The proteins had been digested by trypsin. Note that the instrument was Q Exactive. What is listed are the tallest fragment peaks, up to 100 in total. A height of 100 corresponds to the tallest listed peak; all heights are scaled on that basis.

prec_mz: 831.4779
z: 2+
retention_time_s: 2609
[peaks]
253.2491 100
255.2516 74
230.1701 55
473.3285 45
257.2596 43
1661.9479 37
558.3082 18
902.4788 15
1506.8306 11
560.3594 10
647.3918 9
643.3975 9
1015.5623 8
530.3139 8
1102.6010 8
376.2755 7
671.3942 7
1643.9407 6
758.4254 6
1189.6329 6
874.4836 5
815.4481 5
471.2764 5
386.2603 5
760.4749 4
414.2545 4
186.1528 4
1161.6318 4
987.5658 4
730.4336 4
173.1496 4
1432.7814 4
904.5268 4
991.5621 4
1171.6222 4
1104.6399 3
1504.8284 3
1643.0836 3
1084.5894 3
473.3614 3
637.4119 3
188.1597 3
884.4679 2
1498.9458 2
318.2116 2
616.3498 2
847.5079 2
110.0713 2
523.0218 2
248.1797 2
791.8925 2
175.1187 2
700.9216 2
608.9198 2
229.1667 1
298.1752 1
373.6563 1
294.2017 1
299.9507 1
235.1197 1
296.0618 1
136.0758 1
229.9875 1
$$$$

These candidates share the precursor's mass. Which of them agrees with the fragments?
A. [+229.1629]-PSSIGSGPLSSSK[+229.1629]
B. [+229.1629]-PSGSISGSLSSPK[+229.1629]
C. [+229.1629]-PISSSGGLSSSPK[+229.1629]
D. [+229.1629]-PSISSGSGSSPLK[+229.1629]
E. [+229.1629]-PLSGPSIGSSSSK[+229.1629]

B, [+229.1629]-PSGSISGSLSSPK[+229.1629]. The matched b and y ions number 8 for A, 19 for B, 11 for C, 6 for D and 1 for E.

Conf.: 99%
Annotated peaks: 230.1701 = cleaved tag; 376.2755 = y1; 386.2603 = a2; 414.2545 = b2; 471.2764 = b3; 473.3285 = y2; 530.3139 = a4; 558.3082 = b4; 560.3594 = y3; 643.3975 = a5; 647.3918 = y4; 671.3942 = b5; 730.4336 = a6; 758.4254 = b6; 760.4749 = y5; 815.4481 = b7; 847.5079 = y6; 874.4836 = a8; 884.4679 = b8-H2O; 902.4788 = b8; 904.5268 = y7; 987.5658 = a9; 991.5621 = y8; 1015.5623 = b9; 1084.5894 = b10-H2O; 1102.6010 = b10; 1104.6399 = y9; 1161.6318 = a11; 1171.6222 = b11-H2O; 1189.6329 = b11; 1661.9479 = precursor